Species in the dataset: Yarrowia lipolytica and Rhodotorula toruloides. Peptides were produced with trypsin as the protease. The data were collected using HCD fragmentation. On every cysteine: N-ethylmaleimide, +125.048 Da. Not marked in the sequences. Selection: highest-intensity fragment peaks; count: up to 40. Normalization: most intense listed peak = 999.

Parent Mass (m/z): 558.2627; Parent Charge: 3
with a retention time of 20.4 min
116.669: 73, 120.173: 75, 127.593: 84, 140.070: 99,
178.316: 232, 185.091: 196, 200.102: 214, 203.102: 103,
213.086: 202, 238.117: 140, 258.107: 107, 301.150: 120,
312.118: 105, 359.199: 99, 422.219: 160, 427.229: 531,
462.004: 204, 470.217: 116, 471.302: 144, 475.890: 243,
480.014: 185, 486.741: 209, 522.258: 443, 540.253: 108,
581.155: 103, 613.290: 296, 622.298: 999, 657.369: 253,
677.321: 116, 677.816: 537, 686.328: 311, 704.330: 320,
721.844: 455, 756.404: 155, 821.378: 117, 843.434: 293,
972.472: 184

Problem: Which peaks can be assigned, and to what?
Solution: internal AQ at 200.102, a2 at 203.102, b2-H2O at 213.086, internal QE at 258.107, internal TAQ at 301.150, y8^2 at 422.219, y4 at 471.302, y9^2 at 486.741, y10^2 at 522.258, y12-H2O^2 at 613.290, y12^2 at 622.298, y6 at 657.369, y13-H2O^2 at 677.321, y13-NH3^2 at 677.816, y13^2 at 686.328, y14^2 at 721.844, y8 at 843.434, y9 at 972.472

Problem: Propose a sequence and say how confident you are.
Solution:
  ETAQEAAEGEGEARPK [confident, 99%]